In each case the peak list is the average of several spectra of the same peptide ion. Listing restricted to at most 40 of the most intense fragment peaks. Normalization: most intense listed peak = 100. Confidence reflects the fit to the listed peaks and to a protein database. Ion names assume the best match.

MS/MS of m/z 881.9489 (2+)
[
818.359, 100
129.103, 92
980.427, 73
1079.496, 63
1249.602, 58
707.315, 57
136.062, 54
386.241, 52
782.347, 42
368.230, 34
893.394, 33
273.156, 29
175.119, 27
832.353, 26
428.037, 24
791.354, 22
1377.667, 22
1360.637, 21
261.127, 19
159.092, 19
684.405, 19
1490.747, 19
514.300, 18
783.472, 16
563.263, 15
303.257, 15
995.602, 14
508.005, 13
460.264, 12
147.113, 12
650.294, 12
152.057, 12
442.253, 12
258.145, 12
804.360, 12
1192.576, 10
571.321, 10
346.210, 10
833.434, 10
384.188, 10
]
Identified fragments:
y_1-H2O	129.103
y_9	980.427
y_10	1079.496
y_12	1249.602
y_7	707.315
b_4	386.241
b_4-H2O	368.230
y_8	893.394
b_3	273.156
y_13	1377.667
y_13-NH3	1360.637
imm W	159.092
b_7	684.405
y_14	1490.747
b_5	514.300
b_8	783.472
y_5	563.263
y_1	147.113
y_6	650.294
y_2-NH3	258.145
y_11	1192.576
b_6	571.321
y_3	346.210
Possible identities:
1) SGKLQGIVSWGSGC[Carbamidomethyl]AQK, probability 99%
PTMs: carbamidomethylation on C14

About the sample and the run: This one is from Escherichia coli. Acquired with HCD fragmentation.